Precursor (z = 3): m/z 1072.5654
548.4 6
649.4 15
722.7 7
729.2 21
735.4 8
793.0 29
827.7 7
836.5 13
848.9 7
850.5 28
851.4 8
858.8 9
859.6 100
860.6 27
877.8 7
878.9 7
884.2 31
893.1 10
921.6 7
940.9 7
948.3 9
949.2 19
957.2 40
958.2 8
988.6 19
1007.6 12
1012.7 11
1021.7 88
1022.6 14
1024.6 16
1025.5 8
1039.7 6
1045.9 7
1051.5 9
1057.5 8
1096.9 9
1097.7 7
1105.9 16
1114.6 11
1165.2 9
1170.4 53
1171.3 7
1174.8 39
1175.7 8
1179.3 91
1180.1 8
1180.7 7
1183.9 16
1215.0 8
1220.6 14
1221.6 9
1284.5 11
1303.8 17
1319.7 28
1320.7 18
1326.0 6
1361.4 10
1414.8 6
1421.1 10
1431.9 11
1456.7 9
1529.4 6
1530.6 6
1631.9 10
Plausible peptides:
1) [+229.1629]-TFQEDSSPVVHQSLQEVSEPLTATK[+229.1629] [99%]
PTMs: a TMT 6/10/11-plex tag on the N-terminus and a TMT 6/10/11-plex tag on K25
Monoisotopic mass: 3214.6763 Da
Error: -0.6 ppm
Matched intensity: 81%
Backbone bonds with an ion: 16 of 24
Fragment matches:
548.4 6 y3
649.4 15 y4
722.7 7 ?
729.2 21 b11 2+
735.4 8 b4
793.0 29 b12 2+
827.7 7 ?
836.5 13 b13 2+
848.9 7 ?
850.5 28 b5
851.4 8 b5 isotope
858.8 9 ?
859.6 100 y6
860.6 27 y6 isotope
877.8 7 ?
878.9 7 ?
884.2 31 b14-H2O 2+
893.1 10 b14 2+
921.6 7 ?
940.9 7 ?
948.3 9 ?
949.2 19 y15 2+
957.2 40 b15 2+
958.2 8 ?
988.6 19 y7
1007.6 12 ?
1012.7 11 b16-H2O 2+
1021.7 88 b16 2+
1022.6 14 ?
1024.6 16 b7
1025.5 8 b7 isotope
1039.7 6 ?
1045.9 7 ?
1051.5 9 ?
1057.5 8 ?
1096.9 9 y18 2+
1097.7 7 ?
1105.9 16 ?
1114.6 11 b18 2+
1165.2 9 ?
1170.4 53 b19-H2O 2+
1171.3 7 ?
1174.8 39 y9
1175.7 8 y9 isotope
1179.3 91 b19 2+
1180.1 8 ?
1180.7 7 ?
1183.9 16 y20 2+
1215.0 8 ?
1220.6 14 b9
1221.6 9 b9 isotope
1284.5 11 b21 2+
1303.8 17 y10
1319.7 28 b10
1320.7 18 b10 isotope
1326.0 6 ?
1361.4 10 b23-H2O 2+ or y23-NH3 2+
1414.8 6 y11-NH3
1421.1 10 b24 2+
1431.9 11 y11
1456.7 9 b11
1529.4 6 ?
1530.6 6 ?
1631.9 10 y13

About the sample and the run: Biological source: Homo sapiens. Proximity-labeling proteomics compared the interaction partners of the closely related G protein subunits Gαi1 and Gαi2 to explain why Gαi1 engages targets such as PDZ-RhoGEF more strongly. Labeled proteins were digested on bead, multiplexed with TMT 11-plex and fractionated, so each run mixes all conditions. The enzyme used for digestion was trypsin. Fragmentation was carried out by CID, with Orbitrap Fusion as the instrument. Fragments were measured at unit resolution, so match them within 0.5 m/z.